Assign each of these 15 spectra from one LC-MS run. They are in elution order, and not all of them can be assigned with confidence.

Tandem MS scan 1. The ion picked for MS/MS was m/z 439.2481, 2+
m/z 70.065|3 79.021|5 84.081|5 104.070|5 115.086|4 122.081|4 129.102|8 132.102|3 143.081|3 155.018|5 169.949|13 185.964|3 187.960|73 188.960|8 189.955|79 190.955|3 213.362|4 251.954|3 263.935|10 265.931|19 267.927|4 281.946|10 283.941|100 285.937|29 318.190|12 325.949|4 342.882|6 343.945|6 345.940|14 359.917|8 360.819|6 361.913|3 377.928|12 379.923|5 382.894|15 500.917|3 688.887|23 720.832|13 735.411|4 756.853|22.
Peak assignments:
| m/z | ion |
|---|---|
| 735.411 | y6 |
| 143.081 | b2 +AA |
| 115.086 | a2 |
Proposed peptides:
* AANAIRVY, probability 0.45
* AANAAGKKF, probability 0.15
Different peptides fit this precursor.

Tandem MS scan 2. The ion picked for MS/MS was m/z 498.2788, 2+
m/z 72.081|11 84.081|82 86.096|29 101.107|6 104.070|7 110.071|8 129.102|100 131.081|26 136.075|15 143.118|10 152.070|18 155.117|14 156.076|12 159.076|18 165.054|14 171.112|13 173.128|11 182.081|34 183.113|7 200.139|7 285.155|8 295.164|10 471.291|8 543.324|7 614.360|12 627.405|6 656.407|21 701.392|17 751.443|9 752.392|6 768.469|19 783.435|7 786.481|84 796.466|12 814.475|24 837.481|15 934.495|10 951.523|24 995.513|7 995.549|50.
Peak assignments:
| m/z | ion |
|---|---|
| 182.081 | y1 +Y |
| 295.164 | y2 +I |
| 837.481 | y7 |
| 159.076 | b2 +SA |
| 543.324 | b5 +KKQ |
| 614.360 | b6 +A |
| 701.392 | b7 +S |
| 814.475 | b8 +I |
| 796.466 | b8-H2O |
| 131.081 | a2 |
| 786.481 | a8 |
| 995.549 | p |
| 84.081 | imm. K-NH3 |
| 86.096 | imm. L/I |
| 101.107 | imm. K |
| 136.075 | imm. Y |
Proposed peptides:
* SAKKQASIY, probability 0.99
Modifications: none
Formula: C44H74N12O14

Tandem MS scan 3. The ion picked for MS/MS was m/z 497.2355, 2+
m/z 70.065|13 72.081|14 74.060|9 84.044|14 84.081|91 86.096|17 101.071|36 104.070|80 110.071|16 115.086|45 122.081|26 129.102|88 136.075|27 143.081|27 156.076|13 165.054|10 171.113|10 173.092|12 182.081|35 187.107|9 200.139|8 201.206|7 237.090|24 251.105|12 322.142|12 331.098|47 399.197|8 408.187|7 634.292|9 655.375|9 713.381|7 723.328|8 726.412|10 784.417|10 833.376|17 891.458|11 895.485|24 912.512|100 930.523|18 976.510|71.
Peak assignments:
| m/z | ion |
|---|---|
| 182.081 | y1 +Y |
| 723.328 | y6 |
| 143.081 | b2 +AA |
| 833.376 | y7-H2O |
| 115.086 | a2 |
| 74.060 | imm. T |
| 84.044 | imm. Q-NH3 |
| 101.071 | imm. Q |
| 110.071 | imm. H |
| 136.075 | imm. Y |
Proposed peptides:
* AAQTTHTTY, probability 0.90
Modifications: none
Formula: C42H64N12O16

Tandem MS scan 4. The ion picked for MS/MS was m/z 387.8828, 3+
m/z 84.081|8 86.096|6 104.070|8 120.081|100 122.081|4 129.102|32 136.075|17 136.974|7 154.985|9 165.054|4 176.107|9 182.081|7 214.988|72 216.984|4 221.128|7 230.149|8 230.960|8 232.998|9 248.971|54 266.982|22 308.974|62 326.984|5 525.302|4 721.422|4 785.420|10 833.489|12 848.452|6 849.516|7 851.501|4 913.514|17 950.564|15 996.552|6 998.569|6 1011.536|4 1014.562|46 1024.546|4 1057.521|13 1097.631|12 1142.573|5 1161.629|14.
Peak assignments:
| m/z | ion |
|---|---|
| 182.081 | y1 +Y |
| 525.302 | y4 +KSK |
| 785.420 | y6 +IM(+15.99) |
| 913.514 | y7 +K |
| 1014.562 | y8 +T |
| 721.422 | y6-CH4SO |
| 849.516 | y7-CH4SO |
| 950.564 | y8-CH4SO |
| 996.552 | y8-H2O |
| 221.128 | a2 |
| 1161.629 | p |
| 84.081 | imm. K-NH3 |
| 86.096 | imm. L/I |
| 120.081 | imm. F |
| 136.075 | imm. Y |
Proposed peptides:
* FTKIM(+15.99)KSKY, probability 0.99
Modifications: oxidation on M5
Formula: C54H88N12O14S

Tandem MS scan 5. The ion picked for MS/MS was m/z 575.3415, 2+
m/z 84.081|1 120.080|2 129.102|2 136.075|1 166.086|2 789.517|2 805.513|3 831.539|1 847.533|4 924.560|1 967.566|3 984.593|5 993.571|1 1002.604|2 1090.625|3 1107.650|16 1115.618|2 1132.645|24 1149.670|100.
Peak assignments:
| m/z | ion |
|---|---|
| 166.086 | y1 +F |
| 993.571 | y8 |
| 847.533 | b7 |
| 984.593 | b8 +H |
| 967.566 | b8-NH3 |
| 1149.670 | p |
| 120.080 | imm. F |
Proposed peptides:
* RAIRPPRHF, probability 0.90
Modifications: none
Formula: C52H84N20O10

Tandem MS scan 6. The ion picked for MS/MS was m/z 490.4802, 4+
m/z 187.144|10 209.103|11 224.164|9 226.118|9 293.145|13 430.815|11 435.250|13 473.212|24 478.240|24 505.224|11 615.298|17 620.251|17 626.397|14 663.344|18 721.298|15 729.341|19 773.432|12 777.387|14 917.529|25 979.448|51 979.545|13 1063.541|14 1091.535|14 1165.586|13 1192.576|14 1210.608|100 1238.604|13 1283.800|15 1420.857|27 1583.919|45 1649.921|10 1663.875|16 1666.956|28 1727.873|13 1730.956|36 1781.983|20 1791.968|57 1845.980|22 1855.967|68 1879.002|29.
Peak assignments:
| m/z | ion |
|---|---|
| 505.224 | y4 |
| 620.251 | y5 +D |
| 721.298 | y6 +T |
| 478.240 | b4 |
| 615.298 | b5 +H |
| 729.341 | b6 +N |
| 1091.535 | b9 +KSF |
| 1238.604 | b10 +F |
| 1063.541 | a9 |
| 1210.608 | a10 |
Proposed peptides:
* RGTYHNKSFFTDDDKQ, probability 0.90
Modifications: none
Formula: C85H123N25O29

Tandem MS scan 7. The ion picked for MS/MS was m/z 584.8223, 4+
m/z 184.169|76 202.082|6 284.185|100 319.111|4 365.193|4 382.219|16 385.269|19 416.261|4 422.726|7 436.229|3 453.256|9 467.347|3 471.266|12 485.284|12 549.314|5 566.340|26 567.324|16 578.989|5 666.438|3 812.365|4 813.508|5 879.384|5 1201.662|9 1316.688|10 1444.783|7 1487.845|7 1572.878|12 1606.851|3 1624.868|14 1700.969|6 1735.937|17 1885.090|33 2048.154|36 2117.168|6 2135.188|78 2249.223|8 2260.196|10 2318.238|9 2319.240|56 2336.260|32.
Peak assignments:
| m/z | ion |
|---|---|
| 1201.662 | y10 |
| 1316.688 | y11 +D |
| 1444.783 | y12 +K |
| 1572.878 | y13 +K |
| 1700.969 | y14 +K |
| 1885.090 | y16 +AI |
| 2135.188 | y18 +SY |
| 2249.223 | y19 +N |
| 202.082 | b2 +SN |
| 471.266 | y8-H2O^2 |
| 2117.168 | y18-H2O |
| 2336.260 | p |
Proposed peptides:
* SNSYAIKKKDELERVAKSNR, probability 0.90
Modifications: none
Formula: C99H170N32O33

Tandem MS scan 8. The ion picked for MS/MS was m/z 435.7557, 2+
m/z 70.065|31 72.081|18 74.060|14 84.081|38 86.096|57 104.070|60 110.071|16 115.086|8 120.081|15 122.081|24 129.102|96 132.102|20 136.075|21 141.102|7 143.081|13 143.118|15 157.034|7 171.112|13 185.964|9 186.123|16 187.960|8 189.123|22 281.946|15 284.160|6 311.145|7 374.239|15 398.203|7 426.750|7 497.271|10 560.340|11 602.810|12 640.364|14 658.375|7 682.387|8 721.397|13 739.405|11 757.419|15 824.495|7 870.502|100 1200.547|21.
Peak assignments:
| m/z | ion |
|---|---|
| 132.102 | y1 +L |
| 189.123 | y2 +G |
| 374.239 | y4 +GK |
| 560.340 | y6 +SV |
| 398.203 | b4 |
| 497.271 | b5 +V |
| 682.387 | b7 +GK |
| 739.405 | b8 +G |
| 171.112 | y2-H2O |
| 721.397 | b8-H2O |
| 426.750 | p-H2O^2 |
| 870.502 | p |
| 72.081 | imm. V |
| 84.081 | imm. K-NH3 |
| 86.096 | imm. L/I |
Proposed peptides:
* (-17.03)-QAKSVGKGL, probability 0.99
Modifications: cyclisation to pyroglutamate on the N-terminus
Formula: C38H67N11O12

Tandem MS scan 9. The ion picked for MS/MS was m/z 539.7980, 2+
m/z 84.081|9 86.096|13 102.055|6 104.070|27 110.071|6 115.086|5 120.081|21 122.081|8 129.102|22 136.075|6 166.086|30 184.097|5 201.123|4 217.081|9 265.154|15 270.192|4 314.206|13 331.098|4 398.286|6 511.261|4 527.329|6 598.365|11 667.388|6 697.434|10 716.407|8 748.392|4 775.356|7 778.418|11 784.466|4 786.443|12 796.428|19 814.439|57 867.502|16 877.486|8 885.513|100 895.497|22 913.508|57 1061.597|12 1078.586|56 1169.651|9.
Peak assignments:
| m/z | ion |
|---|---|
| 166.086 | y1 +F |
| 265.154 | y2 +V |
| 270.192 | b2 +RL |
| 398.286 | b3 +K |
| 527.329 | b4 +E |
| 598.365 | b5 +A |
| 814.439 | b7 +SE |
| 913.508 | b8 +V |
| 667.388 | b6-H2O |
| 796.428 | b7-H2O |
| 895.497 | b8-H2O |
| 786.443 | a7 |
| 885.513 | a8 |
| 1078.586 | p |
| 217.081 | internal-SE |
| 84.081 | imm. K-NH3 |
| 86.096 | imm. L/I |
| 102.055 | imm. E |
| 120.081 | imm. F |
Proposed peptides:
* RLKEASEVF, probability 0.99
Modifications: none
Formula: C48H79N13O15

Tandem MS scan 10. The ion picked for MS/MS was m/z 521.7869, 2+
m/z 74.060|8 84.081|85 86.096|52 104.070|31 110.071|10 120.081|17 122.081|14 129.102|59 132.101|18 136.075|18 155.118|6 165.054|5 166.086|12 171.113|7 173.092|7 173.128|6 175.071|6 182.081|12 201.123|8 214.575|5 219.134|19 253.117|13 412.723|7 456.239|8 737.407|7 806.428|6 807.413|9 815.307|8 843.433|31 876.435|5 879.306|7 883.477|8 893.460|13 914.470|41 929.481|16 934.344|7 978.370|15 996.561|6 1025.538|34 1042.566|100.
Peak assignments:
| m/z | ion |
|---|---|
| 132.101 | y1 +L |
| 219.134 | y2 +S |
| 843.433 | y7 |
| 914.470 | y8 +A |
| 737.407 | b6 |
| 412.723 | b7^2 +S |
| 456.239 | b8^2 +S |
| 201.123 | y2-H2O |
| 806.428 | b7-H2O |
| 807.413 | b7-NH3 |
| 893.460 | b8-H2O |
| 1042.566 | p |
| 84.081 | imm. K-NH3 |
| 86.096 | imm. L/I |
| 120.081 | imm. F |
| 136.075 | imm. Y |
Proposed peptides:
* KAFRYASSL, probability 0.98
Modifications: none
Formula: C48H75N13O13

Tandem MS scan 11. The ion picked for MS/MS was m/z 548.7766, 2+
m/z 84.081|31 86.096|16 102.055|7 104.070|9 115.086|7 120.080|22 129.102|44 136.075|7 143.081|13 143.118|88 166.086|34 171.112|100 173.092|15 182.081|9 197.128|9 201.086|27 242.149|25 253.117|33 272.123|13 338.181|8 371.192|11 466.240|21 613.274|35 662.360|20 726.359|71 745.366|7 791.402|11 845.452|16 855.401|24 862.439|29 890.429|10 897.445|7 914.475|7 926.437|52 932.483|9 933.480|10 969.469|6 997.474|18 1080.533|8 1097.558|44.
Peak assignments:
| m/z | ion |
|---|---|
| 182.081 | y1 +Y |
| 338.181 | y2 +R |
| 466.240 | y3 +Q |
| 613.274 | y4 +M(+15.99) |
| 726.359 | y5 +I |
| 855.401 | y6 +E |
| 926.437 | y7 +A |
| 997.474 | y8 +A |
| 171.112 | b2 +VA |
| 242.149 | b3 +A |
| 371.192 | b4 +E |
| 662.360 | y5-CH4SO |
| 791.402 | y6-CH4SO |
| 862.439 | y7-CH4SO |
| 933.480 | y8-CH4SO |
| 143.118 | a2 |
| 115.086 | internal-AA-CO |
| 143.081 | internal-AA |
| 173.092 | internal-AE-CO |
| 201.086 | internal-AE |
| 272.123 | internal-AAE |
| 86.096 | imm. L/I |
| 102.055 | imm. E |
| 136.075 | imm. Y |
Proposed peptides:
* VAAEIM(+15.99)QRY, probability 0.99
Modifications: oxidation on M6
Formula: C47H77N13O15S

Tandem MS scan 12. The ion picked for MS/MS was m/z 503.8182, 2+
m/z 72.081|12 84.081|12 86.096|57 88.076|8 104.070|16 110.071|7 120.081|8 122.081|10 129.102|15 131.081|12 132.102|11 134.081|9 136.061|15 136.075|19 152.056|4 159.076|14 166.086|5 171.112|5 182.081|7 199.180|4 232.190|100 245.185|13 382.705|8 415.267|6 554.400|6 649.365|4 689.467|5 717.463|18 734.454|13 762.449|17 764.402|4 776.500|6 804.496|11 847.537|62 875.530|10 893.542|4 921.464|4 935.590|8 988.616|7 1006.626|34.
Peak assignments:
| m/z | ion |
|---|---|
| 132.102 | y1 +L |
| 245.185 | y2 +I |
| 935.590 | y8 |
| 159.076 | b2 +AS |
| 649.365 | b6 |
| 762.449 | b7 +I |
| 875.530 | b8 +I |
| 131.081 | a2 |
| 734.454 | a7 |
| 847.537 | a8 |
| 1006.626 | p |
| 84.081 | imm. K-NH3 |
| 86.096 | imm. L/I |
| 136.075 | imm. Y |
Proposed peptides:
* ASYKKAIIL, probability 0.99
Modifications: none
Formula: C48H83N11O12

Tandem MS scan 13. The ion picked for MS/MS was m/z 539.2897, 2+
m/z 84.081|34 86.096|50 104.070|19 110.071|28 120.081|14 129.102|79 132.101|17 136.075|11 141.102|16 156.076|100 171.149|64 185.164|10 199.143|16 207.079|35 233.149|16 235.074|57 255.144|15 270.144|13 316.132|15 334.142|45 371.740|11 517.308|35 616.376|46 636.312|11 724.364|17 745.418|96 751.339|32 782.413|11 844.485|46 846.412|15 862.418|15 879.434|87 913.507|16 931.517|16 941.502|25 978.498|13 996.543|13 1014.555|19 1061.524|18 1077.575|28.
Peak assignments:
| m/z | ion |
|---|---|
| 156.076 | y1 +H |
| 255.144 | y2 +V |
| 636.312 | y5 +YAF |
| 751.339 | y6 +D |
| 879.434 | y7 +K |
| 978.498 | y8 +V |
| 199.143 | b2 +VV |
| 171.149 | a2 |
| 1077.575 | p |
| 84.081 | imm. K-NH3 |
| 110.071 | imm. H |
| 120.081 | imm. F |
| 136.075 | imm. Y |
Proposed peptides:
* VVKDYAFVH, probability 0.99
Modifications: none
Formula: C52H76N12O13

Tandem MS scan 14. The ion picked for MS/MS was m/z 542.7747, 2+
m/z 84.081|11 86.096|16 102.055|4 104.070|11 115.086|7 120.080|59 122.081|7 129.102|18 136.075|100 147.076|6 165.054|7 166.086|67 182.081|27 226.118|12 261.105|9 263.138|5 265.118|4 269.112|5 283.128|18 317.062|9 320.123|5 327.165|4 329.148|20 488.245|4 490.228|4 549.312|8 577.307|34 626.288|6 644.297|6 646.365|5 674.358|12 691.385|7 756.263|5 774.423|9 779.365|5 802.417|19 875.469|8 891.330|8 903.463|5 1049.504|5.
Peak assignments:
| m/z | ion |
|---|---|
| 182.081 | y1 +Y |
| 283.128 | y2 +T |
| 577.307 | b5 |
| 674.358 | b6 +P |
| 802.417 | b7 +Q |
| 903.463 | b8 +T |
| 265.118 | y2-H2O |
| 490.228 | y4-H2O |
| 549.312 | a5 |
| 646.365 | a6 |
| 774.423 | a7 |
| 875.469 | a8 |
| 226.118 | internal-PQ |
| 327.165 | internal-PQT |
| 86.096 | imm. L/I |
| 136.075 | imm. Y |
Proposed peptides:
* SGRYLPQTY, probability 0.99
Modifications: none
Formula: C49H73N13O15

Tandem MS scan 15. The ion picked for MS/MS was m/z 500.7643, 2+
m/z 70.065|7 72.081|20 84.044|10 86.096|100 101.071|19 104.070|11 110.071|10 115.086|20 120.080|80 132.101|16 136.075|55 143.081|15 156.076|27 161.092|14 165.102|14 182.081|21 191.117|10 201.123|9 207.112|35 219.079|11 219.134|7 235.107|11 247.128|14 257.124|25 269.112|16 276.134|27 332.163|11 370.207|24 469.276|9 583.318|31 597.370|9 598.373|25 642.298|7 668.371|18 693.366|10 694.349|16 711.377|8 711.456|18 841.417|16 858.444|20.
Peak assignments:
| m/z | ion |
|---|---|
| 156.076 | y1 +H |
| 257.124 | y2 +T |
| 370.207 | y3 +L |
| 469.276 | y4 +V |
| 583.318 | y5 +N |
| 711.377 | y6 +Q |
| 858.444 | y7 +F |
| 143.081 | b2 +AA |
| 693.366 | y6-H2O |
| 694.349 | y6-NH3 |
| 841.417 | y7-NH3 |
| 115.086 | a2 |
| 276.134 | internal-FQ |
| 72.081 | imm. V |
| 84.044 | imm. Q-NH3 |
| 86.096 | imm. L/I |
| 101.071 | imm. Q |
| 110.071 | imm. H |
| 120.080 | imm. F |
Proposed peptides:
* AAFQNVLTH, probability 0.99
Modifications: none
Formula: C45H69N13O13

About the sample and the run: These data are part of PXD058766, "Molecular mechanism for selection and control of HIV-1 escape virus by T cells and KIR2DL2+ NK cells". The study covers Homo sapiens and Human immunodeficiency virus 1. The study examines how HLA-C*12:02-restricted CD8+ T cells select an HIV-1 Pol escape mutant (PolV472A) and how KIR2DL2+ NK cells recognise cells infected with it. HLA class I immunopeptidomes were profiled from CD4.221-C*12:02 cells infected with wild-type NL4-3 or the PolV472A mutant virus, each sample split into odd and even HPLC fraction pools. Sample details: strain: CD4.221-C*12:02; material: B lymphoblastoid cells; treatment: HIV-1 NL4-3 infection; genotype: virus wild type; time: 3 days post infection; extract: HLA class I peptides (W6/32 immunoprecipitation); fraction: even fraction pool. The workflow contained no protease digestion step. Note that the instrument was Q Exactive HF.